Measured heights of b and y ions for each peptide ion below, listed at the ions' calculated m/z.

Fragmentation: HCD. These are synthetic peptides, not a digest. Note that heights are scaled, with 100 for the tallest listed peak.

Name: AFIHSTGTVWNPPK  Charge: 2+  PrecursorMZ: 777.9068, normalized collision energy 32
147.113 <4>(y1)  219.113 <15>(b2)  244.166 <24>(y2)  332.197 <2>(b3)  341.218 <100>(y3)  455.261 <11>(y4)  469.256 <15>(b4)  550.780 <1>(b10^2)
556.288 <9>(b5)  607.801 <1>(b11^2)  612.312 <28>(y11^2)  641.341 <5>(y5)  657.336 <3>(b6)  668.854 <5>(y12^2)  714.357 <2>(b7)  740.409 <2>(y6)
742.388 <1>(y13^2)  815.405 <4>(b8)  841.457 <2>(y7)  898.478 <6>(y8)  914.473 <8>(b9)  999.526 <10>(y9)  1086.558 <22>(y10)  1100.552 <5>(b10)
1214.595 <13>(b11)  1223.617 <9>(y11)

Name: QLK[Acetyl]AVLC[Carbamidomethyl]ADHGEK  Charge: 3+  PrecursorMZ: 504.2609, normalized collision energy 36
147.113 <37>(y1)  242.150 <40>(b2)  276.155 <4>(y2)  333.177 <29>(y3)  408.669 <23>(y7^2)  412.255 <15>(b3)  465.211 <24>(y8^2)  470.236 <67>(y4)
483.293 <11>(b4)  514.745 <4>(y9^2)  550.264 <3>(y10^2)  582.361 <5>(b5)  585.263 <27>(y5)  656.300 <56>(y6)  816.331 <100>(y7)  929.415 <58>(y8)
1028.483 <20>(y9)  1099.520 <10>(y10)

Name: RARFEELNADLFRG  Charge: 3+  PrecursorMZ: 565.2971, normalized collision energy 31
395.204 <17>(b6^2)  492.293 <50>(y4)  601.799 <100>(b10^2)  658.341 <17>(b11^2)

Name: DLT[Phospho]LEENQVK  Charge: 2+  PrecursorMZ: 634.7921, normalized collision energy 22
147.113 <25>(y1)  229.118 <33>(b2)  246.181 <6>(y2)  410.132 <33>(b3)  488.283 <18>(y4)  523.216 <7>(b4)  617.325 <46>(y5)  652.259 <13>(b5)
746.368 <100>(y6)  859.452 <35>(y7)  1023.403 <7>(b8)  1040.466 <38>(y8)  1122.471 <7>(b9)

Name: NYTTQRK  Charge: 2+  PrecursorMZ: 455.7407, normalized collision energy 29
147.113 <3>(y1)  278.114 <15>(b2)  303.214 <2>(y2)  317.188 <10>(y5^2)  379.161 <4>(b3)  398.719 <19>(y6^2)  431.272 <7>(y3)  532.320 <32>(y4)
633.368 <100>(y5)  796.431 <9>(y6)

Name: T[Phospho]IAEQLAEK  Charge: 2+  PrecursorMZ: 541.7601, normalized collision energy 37
147.113 <15>(y1)  276.155 <10>(y2)  295.105 <2>(b2)  347.193 <26>(y3)  460.277 <19>(y4)  588.335 <15>(y5)  717.378 <31>(y6)  788.415 <100>(y7)
901.499 <20>(y8)

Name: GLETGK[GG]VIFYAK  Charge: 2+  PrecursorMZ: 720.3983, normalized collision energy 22
147.113 <25>(y1)  171.113 <33>(b2)  218.150 <30>(y2)  300.155 <35>(b3)  381.213 <46>(y3)  401.203 <28>(b4)  458.225 <7>(b5)  520.300 <10>(y8^2)
528.282 <72>(y4)  570.824 <70>(y9^2)  635.346 <100>(y10^2)  641.366 <37>(y5)  691.888 <25>(y11^2)  700.362 <23>(b6)  740.434 <41>(y6)  799.431 <22>(b7)
912.515 <47>(b8)  982.572 <21>(y7)  1039.594 <67>(y8)  1059.583 <32>(b9)  1140.641 <69>(y9)  1222.647 <21>(b10)  1269.684 <17>(y10)  1293.684 <18>(b11)

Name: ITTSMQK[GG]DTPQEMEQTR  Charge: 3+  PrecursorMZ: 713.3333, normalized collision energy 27
175.119 <7>(y1)  215.139 <35>(b2)  276.167 <8>(y2)  404.225 <16>(y3)  509.735 <72>(y8^2)  533.268 <20>(y4)  534.259 <6>(b5)  560.259 <11>(y9^2)
664.308 <35>(y5)  738.841 <18>(y11^2)  793.351 <52>(y6)  802.870 <14>(y12^2)  803.366 <21>(b13^2)  868.391 <15>(y13^2)  911.907 <29>(y14^2)  921.409 <16>(y7)
962.430 <53>(y15^2)  1012.954 <21>(y16^2)  1018.462 <100>(y8)  1119.510 <21>(y9)  1120.530 <19>(b9)  1234.537 <22>(y10)  1476.675 <9>(y11)

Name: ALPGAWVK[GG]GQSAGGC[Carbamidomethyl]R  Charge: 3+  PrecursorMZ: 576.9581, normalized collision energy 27
175.119 <2>(y1)  185.128 <15>(b2)  260.618 <2>(y5^2)  304.134 <3>(y6^2)  335.150 <2>(y2)  392.171 <5>(y3)  410.240 <2>(b5)  449.193 <33>(y4)
517.743 <23>(y9^2)  520.230 <23>(y5)  567.278 <14>(y10^2)  607.262 <44>(y6)  660.317 <10>(y11^2)  695.836 <7>(y12^2)  724.347 <11>(y13^2)  735.320 <5>(y7)
772.873 <100>(y14^2)  792.342 <34>(y8)  1034.480 <10>(y9)  1133.548 <3>(y10)

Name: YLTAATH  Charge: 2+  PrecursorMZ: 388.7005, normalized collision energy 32
156.077 <100>(y1)  257.124 <48>(y2)  277.155 <8>(b2)  328.162 <23>(y3)  399.199 <13>(y4)  500.246 <39>(y5)  613.330 <6>(y6)